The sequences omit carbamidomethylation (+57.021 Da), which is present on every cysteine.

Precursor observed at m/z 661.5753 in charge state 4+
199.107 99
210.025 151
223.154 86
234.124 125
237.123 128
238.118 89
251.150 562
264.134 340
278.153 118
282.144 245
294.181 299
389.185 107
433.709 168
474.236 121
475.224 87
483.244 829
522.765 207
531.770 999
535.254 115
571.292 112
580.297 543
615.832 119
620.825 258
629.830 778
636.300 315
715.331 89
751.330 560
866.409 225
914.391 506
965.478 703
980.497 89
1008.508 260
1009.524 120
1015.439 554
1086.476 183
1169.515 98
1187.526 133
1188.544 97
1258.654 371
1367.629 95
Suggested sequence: LHTAGRDDVPPVPTTATYDTEQMK (prob. 0.99)
Mods: none
Elemental formula: C113H179N31O40S
Matched intensity: 83%
Cleavages seen: 14 of 23
Peak identities:
199.107 99 int(PT)
210.025 151 none
223.154 86 a2+
234.124 125 none
237.123 128 none
238.118 89 none
251.150 562 b2+
264.134 340 none
278.153 118 y2+
282.144 245 none
294.181 299 int(VPP)
389.185 107 y3-NH3+
433.709 168 b8++
474.236 121 b9-H2O++
475.224 87 none
483.244 829 b9++
522.765 207 b10-H2O++
531.770 999 b10++
535.254 115 y4+
571.292 112 b11-H2O++
580.297 543 b11++
615.832 119 none
620.825 258 b12-H2O++
629.830 778 b12++
636.300 315 y5+
715.331 89 none
751.330 560 y6+
866.409 225 b8+
914.391 506 y7+
965.478 703 b9+
980.497 89 none
1008.508 260 none
1009.524 120 none
1015.439 554 y8+
1086.476 183 y9+
1169.515 98 y10-H2O+
1187.526 133 y10+
1188.544 97 y22-NH3++
1258.654 371 b12+
1367.629 95 none

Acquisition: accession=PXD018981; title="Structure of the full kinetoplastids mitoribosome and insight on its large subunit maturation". Organisms in this study: Leishmania tarentolae and Trypanosoma cruzi cruzi. enzyme=trypsin. For these measurements the instrument was Q Exactive.